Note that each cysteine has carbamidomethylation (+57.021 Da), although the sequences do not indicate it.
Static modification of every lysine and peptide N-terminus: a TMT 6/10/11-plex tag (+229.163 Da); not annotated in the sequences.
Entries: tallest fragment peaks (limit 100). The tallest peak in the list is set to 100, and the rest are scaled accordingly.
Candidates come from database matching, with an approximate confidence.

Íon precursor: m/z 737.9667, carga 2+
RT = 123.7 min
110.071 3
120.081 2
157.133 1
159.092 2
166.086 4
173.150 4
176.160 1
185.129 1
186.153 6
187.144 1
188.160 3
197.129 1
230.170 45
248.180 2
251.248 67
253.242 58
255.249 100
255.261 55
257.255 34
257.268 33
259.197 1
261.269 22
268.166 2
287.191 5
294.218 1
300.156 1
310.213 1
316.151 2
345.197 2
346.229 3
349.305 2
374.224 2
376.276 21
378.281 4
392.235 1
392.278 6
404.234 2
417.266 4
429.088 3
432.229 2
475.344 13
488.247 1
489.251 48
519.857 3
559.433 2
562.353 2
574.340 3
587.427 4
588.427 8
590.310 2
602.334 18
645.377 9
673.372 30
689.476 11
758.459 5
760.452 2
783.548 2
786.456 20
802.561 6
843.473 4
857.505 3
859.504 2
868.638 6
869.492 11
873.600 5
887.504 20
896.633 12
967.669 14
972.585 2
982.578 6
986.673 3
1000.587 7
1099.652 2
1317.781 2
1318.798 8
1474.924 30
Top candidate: GSDLALTIVK - 0.99
PTMs: only the fixed ones
Chemical formula: C61[13C]8H121N13[15N]2O19
Calculated monoisotopic mass: 1473.9172 Da
Share of listed intensity explained: 40%
Backbone bonds with an ion: 9 of 9
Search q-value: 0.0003
Protein: Isoleucine--tRNA ligase cytoplasmic ubiquitin-like domain-containing protein (A0A3Q2DHZ2)
Organism: Cyprinodon variegatus
Precursor neutral mass: 1473.919 Da
Residues whose order the peaks leave open: none
Peak annotations: 376.276 is y1; 475.344 is y2; 588.427 is y3; 689.476 is y4; 802.561 is y5; 873.600 is y6; 986.673 is y7; 287.191 is b1; 374.224 is b2; 489.251 is b3; 602.334 is b4; 673.372 is b5; 786.456 is b6; 887.504 is b7; 1000.587 is b8; 1099.652 is b9; 869.492 is b7-H2O; 982.578 is b8-H2O; 259.197 is a1; 346.229 is a2; 574.340 is a4; 645.377 is a5; 758.459 is a6; 859.504 is a7; 1474.924 is precursor; 300.156 is internal DLA; 316.151 is internal SDL; 230.170 is cleaved tag

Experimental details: In terms of species, the sample is from Cyprinodon variegatus. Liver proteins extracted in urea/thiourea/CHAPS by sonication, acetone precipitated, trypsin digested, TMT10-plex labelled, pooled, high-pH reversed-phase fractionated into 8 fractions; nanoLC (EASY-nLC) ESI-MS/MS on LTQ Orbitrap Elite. Recorded for this sample: run type: fraction series; material: liver; sex: male; TMT mix: 5 ethinyl estradiol 100 ng/L pools and 5 solvent control (DMSO) pools; time: 7 days exposure. Digest: trypsin. Data were collected on LTQ Orbitrap Elite.